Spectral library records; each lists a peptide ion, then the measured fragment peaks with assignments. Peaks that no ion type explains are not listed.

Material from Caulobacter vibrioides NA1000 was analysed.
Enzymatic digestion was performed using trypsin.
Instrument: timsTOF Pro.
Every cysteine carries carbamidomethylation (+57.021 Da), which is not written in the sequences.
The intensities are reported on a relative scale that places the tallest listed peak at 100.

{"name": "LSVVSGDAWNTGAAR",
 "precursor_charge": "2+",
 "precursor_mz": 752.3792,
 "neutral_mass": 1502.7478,
 "ions": [[282.18,76,"b3-H2O"],[371.26,23,"a4"],[373.20,6,"int. SVVS"],[399.26,36,"b4"],[468.28,9,"b5-H2O"],[475.26,16,"y5"],[486.28,5,"b5"],[543.32,8,"b6"],[589.30,35,"y6"],[593.78,12,"y12-H2O++"],[695.83,9,"y14++"],[775.38,58,"y7"],[846.42,18,"y8"],[961.44,31,"y9"],[1018.47,76,"y10"],[1105.50,100,"y11"],[1204.57,53,"y12"],[1503.75,65,"p"]]}
Estimated probability: 0.99

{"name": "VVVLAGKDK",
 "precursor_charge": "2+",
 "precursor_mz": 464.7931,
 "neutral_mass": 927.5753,
 "ions": [[257.16,2,"int. AGK"],[262.14,6,"y2"],[298.21,6,"b3"],[301.15,1,"int. GKD"],[316.20,1,"y6++"],[372.19,4,"int. AGKD"],[372.22,1,"y3-H2O"],[383.26,1,"int. VVLA"],[390.23,4,"y3"],[415.26,2,"y8++"],[429.25,1,"y4-H2O"],[447.25,22,"y4"],[500.28,6,"y5-H2O"],[518.29,48,"y5"],[613.37,5,"y6-H2O"],[631.38,51,"y6"],[712.44,2,"y7-H2O"],[730.44,100,"y7"],[829.52,12,"y8"]]}
Estimated probability: 0.99

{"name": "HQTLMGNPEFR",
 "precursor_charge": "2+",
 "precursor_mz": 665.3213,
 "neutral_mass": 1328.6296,
 "ions": [[548.28,9,"y4"],[596.79,9,"y10++"],[656.32,100,"p-H2O++"],[719.34,17,"y6"],[850.39,28,"y7"],[963.45,9,"y8"],[1008.47,9,"b9"],[1046.51,14,"y9-H2O"],[1064.52,67,"y9"],[1192.57,33,"y10"]]}
Estimated probability: 0.99

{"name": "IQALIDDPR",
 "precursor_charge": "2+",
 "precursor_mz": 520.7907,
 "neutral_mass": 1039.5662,
 "ions": [[242.15,25,"b2"],[254.16,4,"y2-H2O"],[255.14,6,"y2-NH3"],[272.17,78,"y2"],[295.18,4,"b3-H2O"],[313.19,31,"b3"],[344.14,13,"int. IDD"],[369.19,5,"y3-H2O"],[398.28,12,"a4"],[409.24,5,"b4-NH3"],[426.27,9,"b4"],[502.23,21,"y4"],[539.35,7,"b5"],[615.31,36,"y5"],[654.38,5,"b6"],[710.37,28,"y6-H2O"],[728.39,35,"y6"],[782.41,5,"y7-NH3"],[799.43,100,"y7"],[910.47,15,"y8-NH3"],[927.49,5,"y8"]]}
Estimated probability: 0.99